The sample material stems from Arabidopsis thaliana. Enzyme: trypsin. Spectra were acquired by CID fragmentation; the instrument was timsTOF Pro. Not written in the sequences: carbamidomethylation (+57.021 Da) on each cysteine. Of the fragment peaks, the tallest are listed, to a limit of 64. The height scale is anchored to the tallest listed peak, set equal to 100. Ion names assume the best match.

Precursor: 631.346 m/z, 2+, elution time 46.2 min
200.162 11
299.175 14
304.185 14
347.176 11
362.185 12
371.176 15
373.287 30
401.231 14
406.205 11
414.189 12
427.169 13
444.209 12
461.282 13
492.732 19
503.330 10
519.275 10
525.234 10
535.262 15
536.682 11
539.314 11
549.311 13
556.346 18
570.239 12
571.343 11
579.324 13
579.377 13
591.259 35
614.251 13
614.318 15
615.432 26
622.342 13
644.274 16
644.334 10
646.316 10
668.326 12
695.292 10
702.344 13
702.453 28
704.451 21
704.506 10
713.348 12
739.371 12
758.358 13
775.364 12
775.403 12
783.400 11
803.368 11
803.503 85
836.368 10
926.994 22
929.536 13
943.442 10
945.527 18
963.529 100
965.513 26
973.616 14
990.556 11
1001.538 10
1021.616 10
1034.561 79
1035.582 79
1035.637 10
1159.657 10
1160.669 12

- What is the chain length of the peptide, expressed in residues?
  11 residues in total.

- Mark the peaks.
  y3 (373.287); y6 (702.453); y7 (803.503); y8 (963.529); y9 (1034.561); b3 (299.175); y8-H2O (945.527); p-H2O++ (622.342)

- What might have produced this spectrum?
  NLACTSLELLK (prob. 99%)

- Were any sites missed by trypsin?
  None.